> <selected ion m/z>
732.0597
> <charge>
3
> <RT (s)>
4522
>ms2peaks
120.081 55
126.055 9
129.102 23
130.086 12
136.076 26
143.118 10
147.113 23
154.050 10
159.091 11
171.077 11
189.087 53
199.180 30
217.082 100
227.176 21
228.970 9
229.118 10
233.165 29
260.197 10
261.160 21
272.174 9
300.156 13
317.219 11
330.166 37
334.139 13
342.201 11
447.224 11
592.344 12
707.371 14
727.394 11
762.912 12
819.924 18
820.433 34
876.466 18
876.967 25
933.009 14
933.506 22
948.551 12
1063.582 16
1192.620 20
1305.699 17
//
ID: SEILIDAFLEDKLDFQGIK
Conf.: high
Modified residues: none | Molecular formula: C101H160N22O32 | Theoretical neutral mass: 2193.1569 Da | Mass error: +0.2 ppm | Explained intensity: 86% | Bonds covered: 13 of 18 | Neutral mass: 2193.157 Da | Order not fixed by the main ion series: S1-E2, D6-F8, K12-L13, F15-Q16
Identified fragments: 120.081: immonium F, 129.102: y1-H2O, 130.086: y1-NH3, 147.113: y1, 189.087: a2, 199.180: int(IL-CO), 217.082: b2, 227.176: int(IL), 229.118: int(ID), 233.165: int(FL-CO), 260.197: y2, 261.160: int(FL), 300.156: int(IDA), 317.219: y3, 330.166: b3, 334.139: int(DAF), 342.201: int(LID), 447.224: int(IDAF), 592.344: y5, 707.371: y6, 819.924: y14²⁺, 820.433: y14²⁺ iso1, 876.466: y15²⁺, 876.967: y15²⁺ iso1, 933.009: y16²⁺, 933.506: y16²⁺ iso1, 948.551: y8, 1063.582: y9, 1192.620: y10, 1305.699: y11

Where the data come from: Recorded for this sample: organism: Metallosphaera javensis; material: whole cells; treatment: none (host monoculture). The sample was digested using trypsin. Instrument and fragmentation method: Orbitrap Exploris 480, HCD.